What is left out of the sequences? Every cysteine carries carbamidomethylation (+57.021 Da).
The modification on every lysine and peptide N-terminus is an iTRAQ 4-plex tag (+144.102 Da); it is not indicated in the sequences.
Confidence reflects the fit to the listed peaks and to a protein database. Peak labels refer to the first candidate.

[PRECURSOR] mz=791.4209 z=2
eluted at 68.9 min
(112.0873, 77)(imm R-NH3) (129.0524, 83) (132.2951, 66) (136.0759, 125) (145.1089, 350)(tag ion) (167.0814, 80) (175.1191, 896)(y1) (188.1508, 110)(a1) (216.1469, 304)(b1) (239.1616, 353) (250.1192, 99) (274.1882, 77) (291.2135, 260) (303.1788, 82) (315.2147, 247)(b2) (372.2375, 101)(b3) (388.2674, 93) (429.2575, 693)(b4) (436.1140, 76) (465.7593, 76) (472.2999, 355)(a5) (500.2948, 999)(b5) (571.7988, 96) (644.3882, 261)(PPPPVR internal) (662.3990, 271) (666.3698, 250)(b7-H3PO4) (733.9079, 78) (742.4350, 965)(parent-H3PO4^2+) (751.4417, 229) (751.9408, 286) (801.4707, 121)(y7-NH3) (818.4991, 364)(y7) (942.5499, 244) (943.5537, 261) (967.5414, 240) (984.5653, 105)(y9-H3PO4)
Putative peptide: AVGGAPS(+79.97)PPPPVRR, 99%
Modifications: phosphorylation on S7 | Formula: C64[13C]3H113N21[15N]O20P | Calculated monoisotopic mass: 1580.8310 Da | Precursor mass error: -2.4 ppm | Matched intensity: 66% | Bond coverage: 7 of 13 | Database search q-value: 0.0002 | Species: Mus musculus | Order taken from the database: P6-S7, P8-R13

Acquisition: Species: Mus musculus. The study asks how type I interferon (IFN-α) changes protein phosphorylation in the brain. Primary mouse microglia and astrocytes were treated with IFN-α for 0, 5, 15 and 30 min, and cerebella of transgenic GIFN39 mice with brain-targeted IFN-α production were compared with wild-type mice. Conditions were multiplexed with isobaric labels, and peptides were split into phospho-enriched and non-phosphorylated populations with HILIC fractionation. For digestion, trypsin was used. Recorded on Q Exactive.